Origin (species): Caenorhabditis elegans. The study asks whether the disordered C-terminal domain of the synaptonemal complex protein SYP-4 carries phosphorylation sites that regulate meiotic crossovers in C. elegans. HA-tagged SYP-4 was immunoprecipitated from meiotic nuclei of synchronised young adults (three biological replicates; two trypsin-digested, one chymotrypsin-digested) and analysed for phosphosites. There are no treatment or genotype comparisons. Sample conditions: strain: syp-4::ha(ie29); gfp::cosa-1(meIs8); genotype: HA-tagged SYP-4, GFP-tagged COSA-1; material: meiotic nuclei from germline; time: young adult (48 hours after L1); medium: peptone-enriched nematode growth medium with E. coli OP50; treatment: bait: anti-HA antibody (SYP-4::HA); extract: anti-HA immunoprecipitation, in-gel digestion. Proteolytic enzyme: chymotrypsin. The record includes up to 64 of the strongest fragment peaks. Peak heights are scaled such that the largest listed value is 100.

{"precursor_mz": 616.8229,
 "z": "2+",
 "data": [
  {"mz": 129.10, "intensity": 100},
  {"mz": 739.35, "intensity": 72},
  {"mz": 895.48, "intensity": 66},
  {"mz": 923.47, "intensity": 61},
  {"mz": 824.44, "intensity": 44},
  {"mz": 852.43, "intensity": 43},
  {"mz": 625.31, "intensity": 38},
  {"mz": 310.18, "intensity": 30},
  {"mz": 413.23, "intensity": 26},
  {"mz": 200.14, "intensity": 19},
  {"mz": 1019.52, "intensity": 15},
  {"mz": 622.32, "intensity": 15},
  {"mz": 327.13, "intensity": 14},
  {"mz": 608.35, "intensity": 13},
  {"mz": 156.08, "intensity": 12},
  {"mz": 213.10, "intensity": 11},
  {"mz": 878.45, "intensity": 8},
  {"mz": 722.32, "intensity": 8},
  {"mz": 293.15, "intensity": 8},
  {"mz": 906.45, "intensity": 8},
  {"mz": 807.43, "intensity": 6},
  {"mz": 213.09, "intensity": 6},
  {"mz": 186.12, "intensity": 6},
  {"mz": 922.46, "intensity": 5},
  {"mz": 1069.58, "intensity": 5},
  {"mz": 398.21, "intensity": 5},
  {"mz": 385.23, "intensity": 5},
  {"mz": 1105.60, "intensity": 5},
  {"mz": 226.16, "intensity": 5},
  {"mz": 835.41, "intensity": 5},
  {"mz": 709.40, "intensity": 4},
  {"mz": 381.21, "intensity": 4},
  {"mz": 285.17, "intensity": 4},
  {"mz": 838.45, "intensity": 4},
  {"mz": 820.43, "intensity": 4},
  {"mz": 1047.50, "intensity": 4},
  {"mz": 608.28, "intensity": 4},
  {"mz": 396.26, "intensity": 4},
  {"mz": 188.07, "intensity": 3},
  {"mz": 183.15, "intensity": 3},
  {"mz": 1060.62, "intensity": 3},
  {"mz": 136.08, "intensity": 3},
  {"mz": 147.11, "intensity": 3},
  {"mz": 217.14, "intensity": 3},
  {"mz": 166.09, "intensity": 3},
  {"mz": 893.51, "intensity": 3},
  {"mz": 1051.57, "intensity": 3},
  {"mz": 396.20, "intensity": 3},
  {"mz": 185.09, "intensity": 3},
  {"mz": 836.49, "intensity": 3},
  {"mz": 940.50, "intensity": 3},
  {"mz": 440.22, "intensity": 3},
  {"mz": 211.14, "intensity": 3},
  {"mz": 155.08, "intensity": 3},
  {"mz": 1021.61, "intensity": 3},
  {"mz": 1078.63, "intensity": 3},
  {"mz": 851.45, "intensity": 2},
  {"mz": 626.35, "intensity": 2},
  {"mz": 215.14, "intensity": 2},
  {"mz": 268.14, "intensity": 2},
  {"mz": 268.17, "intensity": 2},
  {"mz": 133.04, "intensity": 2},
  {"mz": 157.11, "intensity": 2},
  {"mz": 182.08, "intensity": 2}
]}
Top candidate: RQQPDNLAKY [99%]
Chemical formula: C53H85N17O17
Monoisotopic mass: 1231.6309 Da
Error: +0.3 ppm
Matched intensity: 64%
Bonds covered: 7 of 9
Species: Caenorhabditis elegans
Measured neutral mass: 1231.631 Da
Residues whose order the peaks leave open: R1-Q2, P4-D5
Peak annotations: 136.08 (Imm-Y) | 182.08 (y1) | 185.09 (internal-PD-CO) | 200.14 (internal-AK) | 213.09 (internal-PD) | 268.14 (b2-NH3) | 285.17 (b2) | 293.15 (y2-NH3) | 310.18 (y2) | 327.13 (internal-PDN) | 381.21 (y3) | 385.23 (a3) | 396.20 (b3-NH3) | 413.23 (b3) | 440.22 (internal-PDNL) | 608.28 (b5-NH3) | 625.31 (b5) | 722.32 (b6-NH3) | 739.35 (b6) | 820.43 (y7) | 824.44 (a7) | 835.41 (b7-NH3) | 852.43 (b7) | 895.48 (a8) | 906.45 (b8-NH3) | 923.47 (b8) | 1051.57 (b9)